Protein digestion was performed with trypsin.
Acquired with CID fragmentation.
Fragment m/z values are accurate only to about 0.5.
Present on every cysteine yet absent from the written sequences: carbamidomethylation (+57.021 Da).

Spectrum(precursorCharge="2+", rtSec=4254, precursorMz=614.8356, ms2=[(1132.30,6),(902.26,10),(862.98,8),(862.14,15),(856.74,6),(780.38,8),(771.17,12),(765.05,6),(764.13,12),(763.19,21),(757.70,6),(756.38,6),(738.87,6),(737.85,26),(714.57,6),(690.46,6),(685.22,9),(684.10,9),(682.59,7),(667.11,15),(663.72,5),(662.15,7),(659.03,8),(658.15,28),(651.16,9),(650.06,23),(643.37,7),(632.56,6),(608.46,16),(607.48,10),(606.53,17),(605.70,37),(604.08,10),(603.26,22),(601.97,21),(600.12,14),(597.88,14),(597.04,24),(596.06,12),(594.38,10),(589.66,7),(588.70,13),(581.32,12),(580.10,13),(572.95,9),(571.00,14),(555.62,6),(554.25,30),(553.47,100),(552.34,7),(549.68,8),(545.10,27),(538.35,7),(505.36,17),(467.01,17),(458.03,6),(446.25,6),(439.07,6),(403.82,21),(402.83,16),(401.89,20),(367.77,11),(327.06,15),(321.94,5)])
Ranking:
- PGGDMILGDLLK, 45%
Neutral mass: 1227.657 Da
Assigned peaks: 327.06 [b4] | 458.03 [b5] | 545.10 [y5] | 571.00 [b6] | 605.70 [prec-H2O 2+] | 658.15 [y6] | 659.03 [y6 isotope] | 684.10 [b7] | 771.17 [y7] | 902.26 [y8]